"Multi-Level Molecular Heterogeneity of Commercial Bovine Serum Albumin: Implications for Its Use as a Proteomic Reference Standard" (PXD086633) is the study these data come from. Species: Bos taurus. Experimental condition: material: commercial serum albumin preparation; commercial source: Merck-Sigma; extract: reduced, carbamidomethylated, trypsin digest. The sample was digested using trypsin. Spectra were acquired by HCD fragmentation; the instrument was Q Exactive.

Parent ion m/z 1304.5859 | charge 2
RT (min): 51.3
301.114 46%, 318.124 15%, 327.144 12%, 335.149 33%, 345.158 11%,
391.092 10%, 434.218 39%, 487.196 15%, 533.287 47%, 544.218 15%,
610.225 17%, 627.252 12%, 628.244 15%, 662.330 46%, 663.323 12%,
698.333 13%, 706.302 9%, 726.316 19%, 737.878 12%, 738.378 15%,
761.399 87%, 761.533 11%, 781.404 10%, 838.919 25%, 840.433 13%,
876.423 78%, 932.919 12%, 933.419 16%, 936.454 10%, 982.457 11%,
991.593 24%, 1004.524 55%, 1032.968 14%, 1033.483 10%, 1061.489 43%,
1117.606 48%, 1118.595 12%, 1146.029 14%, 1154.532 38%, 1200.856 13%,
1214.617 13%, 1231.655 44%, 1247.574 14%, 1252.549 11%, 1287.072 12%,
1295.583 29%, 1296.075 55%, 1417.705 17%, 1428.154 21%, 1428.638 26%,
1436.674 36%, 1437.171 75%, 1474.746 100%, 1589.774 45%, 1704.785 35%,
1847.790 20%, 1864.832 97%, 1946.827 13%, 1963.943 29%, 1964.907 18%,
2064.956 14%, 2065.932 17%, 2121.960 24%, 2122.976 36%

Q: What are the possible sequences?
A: {"NGEWGTVC[Carbamidomethyl]DDGWNLKDVEVVC[Carbamidomethyl]R": "almost certain, 99%"}

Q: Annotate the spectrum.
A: 335.149 -> y2, 434.218 -> y3, 533.287 -> y4, 662.330 -> y5, 761.399 -> y6, 876.423 -> y7, 1004.524 -> y8, 1117.606 -> y9, 1231.655 -> y10, 1417.705 -> y11, 1474.746 -> y12, 737.878 -> y12++, 1589.774 -> y13, 1704.785 -> y14, 1864.832 -> y15, 932.919 -> y15++, 982.457 -> y16++, 2064.956 -> y17, 1032.968 -> y17++, 2121.960 -> y18, 1061.489 -> y18++, 1154.532 -> y19++, 1247.574 -> y21++, 301.114 -> b3, 487.196 -> b4, 544.218 -> b5, 1847.790 -> b16, 1946.827 -> b17, 318.124 -> y2-NH3, 1214.617 -> y10-NH3, 1146.029 -> y19-NH3++, 627.252 -> b6-H2O, 628.244 -> b6-NH3, 726.316 -> b7-H2O, 1295.583 -> prec-H2O++, 1296.075 -> prec-NH3++, 327.144 -> internal WGT-H2O, 345.158 -> internal WGT, 391.092 -> internal C[Carbamidomethyl]DD, 738.378 -> y12++ iso1, 933.419 -> y15++ iso1, 2122.976 -> y18 iso1

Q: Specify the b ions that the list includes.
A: b3, b4, b5, b16 and b17.

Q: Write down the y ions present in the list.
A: y2, y3, y4, y5, y6, y7, y8, y9, y10, y11, y12, y13, y14, y15, y16, y17, y18, y19 and y21.

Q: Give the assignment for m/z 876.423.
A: m/z 876.423 is identified as y7, representing the last 7 residues (DVEVVCR), charge 1+.